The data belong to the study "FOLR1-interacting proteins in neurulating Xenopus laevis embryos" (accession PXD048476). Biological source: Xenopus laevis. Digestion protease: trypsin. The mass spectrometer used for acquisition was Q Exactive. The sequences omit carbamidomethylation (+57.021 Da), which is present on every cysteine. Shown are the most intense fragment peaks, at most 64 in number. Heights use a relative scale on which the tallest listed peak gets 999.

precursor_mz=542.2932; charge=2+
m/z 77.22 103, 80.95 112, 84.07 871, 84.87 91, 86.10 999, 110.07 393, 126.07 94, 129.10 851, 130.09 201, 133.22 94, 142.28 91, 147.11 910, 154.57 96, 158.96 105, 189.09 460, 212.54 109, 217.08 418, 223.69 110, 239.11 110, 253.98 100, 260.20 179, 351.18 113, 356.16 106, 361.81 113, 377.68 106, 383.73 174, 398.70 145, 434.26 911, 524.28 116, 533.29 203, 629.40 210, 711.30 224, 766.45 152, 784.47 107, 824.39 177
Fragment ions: 147.11 is y1+ +K | 260.20 is y2+ +L | 629.40 is y5+ +QQI | 766.45 is y6+ +H | 383.73 is y6++ | 434.26 is y7++ +T | 217.08 is b2+ +SE | 711.30 is b6+ | 356.16 is b6++ | 824.39 is b7+ +I | 129.10 is y1-H2O+ | 130.09 is y1-NH3+ | 189.09 is a2+ | 533.29 is parent-H2O++ | 239.11 is internal TH | 86.10 is imm. L/I | 110.07 is imm. H
Candidate: SETHQQILK
Assignment confidence: very strong, 99%
Mods: none; Formula: C46H78N14O16; Precursor mass error: -0.2 ppm; Intensity explained: 71%; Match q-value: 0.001; Measured neutral mass: 1082.572 Da; Stretches of unproven order: S1-E2